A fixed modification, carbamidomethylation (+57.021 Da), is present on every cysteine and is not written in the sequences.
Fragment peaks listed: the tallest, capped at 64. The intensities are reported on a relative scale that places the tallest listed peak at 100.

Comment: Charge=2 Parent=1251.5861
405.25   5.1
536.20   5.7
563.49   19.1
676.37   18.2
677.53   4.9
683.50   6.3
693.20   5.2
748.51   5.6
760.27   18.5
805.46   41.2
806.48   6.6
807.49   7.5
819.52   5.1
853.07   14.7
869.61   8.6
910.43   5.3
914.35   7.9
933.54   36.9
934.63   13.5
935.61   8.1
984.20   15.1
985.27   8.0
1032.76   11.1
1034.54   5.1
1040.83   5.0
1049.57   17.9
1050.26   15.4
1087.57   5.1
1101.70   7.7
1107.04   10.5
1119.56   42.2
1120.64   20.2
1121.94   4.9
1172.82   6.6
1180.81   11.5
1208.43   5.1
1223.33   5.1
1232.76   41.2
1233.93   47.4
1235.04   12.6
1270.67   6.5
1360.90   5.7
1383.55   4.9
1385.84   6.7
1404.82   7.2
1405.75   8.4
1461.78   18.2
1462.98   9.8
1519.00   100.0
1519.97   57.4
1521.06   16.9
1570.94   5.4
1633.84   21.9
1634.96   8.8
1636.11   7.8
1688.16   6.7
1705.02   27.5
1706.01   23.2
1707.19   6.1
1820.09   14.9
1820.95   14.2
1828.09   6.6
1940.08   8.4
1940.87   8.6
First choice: AAFDMFDADGGGDISVKELGTVMR
Conf.: 99%
Mods: none
Elemental formula: C107H168N28O37S2
Calculated monoisotopic mass: 2501.1567 Da
Backbone bonds with an ion: 16 of 23
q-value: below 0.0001
Protein: Troponin C, skeletal muscle (Tnnc2, P20801)
Residues whose order the peaks leave open: D4-M5, G12-D13, G20-R24
Peak identities: 536.20 -> b_5, 563.49 -> y_5, 676.37 -> y_6, 677.53 -> y_6 M+1, 683.50 -> b_6, 760.27 -> y_15++, 805.46 -> y_7, 806.48 -> y_7 M+1, 853.07 -> y_17++, 869.61 -> b_8, 910.43 -> y_18++, 933.54 -> y_8, 934.63 -> y_8 M+1, 984.20 -> y_19++ or b_9, 1032.76 -> y_9, 1049.57 -> y_20++ or b_21++, 1101.70 -> y_10-H2O, 1107.04 -> y_21++, 1119.56 -> y_10, 1120.64 -> y_10 M+1, 1180.81 -> y_22++, 1232.76 -> y_11, 1270.67 -> b_13, 1383.55 -> b_14, 1404.82 -> y_13, 1461.78 -> y_14, 1519.00 -> y_15, 1519.97 -> y_15 M+1, 1633.84 -> y_16, 1634.96 -> y_16 M+1, 1705.02 -> y_17, 1706.01 -> y_17 M+1, 1820.09 -> y_18, 1820.95 -> y_18 M+1, 1940.08 -> b_19

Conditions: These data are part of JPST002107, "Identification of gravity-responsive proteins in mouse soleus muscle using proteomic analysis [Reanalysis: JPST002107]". The sample was taken from Mus musculus. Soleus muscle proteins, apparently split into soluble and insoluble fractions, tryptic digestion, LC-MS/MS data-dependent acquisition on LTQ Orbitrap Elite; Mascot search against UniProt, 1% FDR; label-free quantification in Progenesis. Experimental condition: strain: C57BL/6J; material: soleus muscle; treatment: hypergravity. The protease used was trypsin. Tandem mass spectra were obtained on LTQ Orbitrap Elite. Low-resolution MS/MS; allow 0.5 m/z on fragment masses.